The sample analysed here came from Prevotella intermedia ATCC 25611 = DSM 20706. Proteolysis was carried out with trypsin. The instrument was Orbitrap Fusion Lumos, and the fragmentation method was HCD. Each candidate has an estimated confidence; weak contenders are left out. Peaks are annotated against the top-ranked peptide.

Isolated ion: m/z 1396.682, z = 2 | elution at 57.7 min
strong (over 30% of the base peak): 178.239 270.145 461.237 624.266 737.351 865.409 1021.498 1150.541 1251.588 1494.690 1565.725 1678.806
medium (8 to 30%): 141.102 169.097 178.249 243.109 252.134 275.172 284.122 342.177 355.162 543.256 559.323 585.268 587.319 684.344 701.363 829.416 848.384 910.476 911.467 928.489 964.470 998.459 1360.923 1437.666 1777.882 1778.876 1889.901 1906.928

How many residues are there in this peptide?
Length: 27 residues.

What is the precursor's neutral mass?
The expression (m/z − 1.00728) × 2 evaluates to 2791.349 Da.

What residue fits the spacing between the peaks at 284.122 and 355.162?
The difference is 71.040, which corresponds to alanine (A), residue mass 71.037.

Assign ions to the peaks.
m/z 275.17: y3+ +GAK
m/z 461.24: y5+ +GE
m/z 624.27: y6+ +M[Dioxidation]
m/z 737.35: y7+ +L
m/z 865.41: y8+ +Q
m/z 964.47: y9+ +V
m/z 1021.50: y10+ +G
m/z 1150.54: y11+ +E
m/z 1251.59: y12+ +T
m/z 1437.67: y13+ +W
m/z 1494.69: y14+ +G
m/z 1565.73: y15+ +A
m/z 1678.81: y16+ +I
m/z 1777.88: y17+ +V
m/z 284.12: b3+ +GEP
m/z 355.16: b4+ +A
m/z 848.38: y8-NH3+
m/z 585.27: b6-H2O+
m/z 998.46: b10-NH3+
m/z 141.10: int(PA-CO)
m/z 169.10: int(PA)
m/z 243.11: int(NQ)
m/z 252.13: int(PAT-H2O)
m/z 270.15: int(PAT)
m/z 342.18: int(NQV)
m/z 587.32: int(PATFGL)
m/z 1778.88: y17+ isotope

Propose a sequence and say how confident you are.
GEPATFGLNQVIAGWTEGVQLM[Dioxidation]GEGAK (prob. 0.90)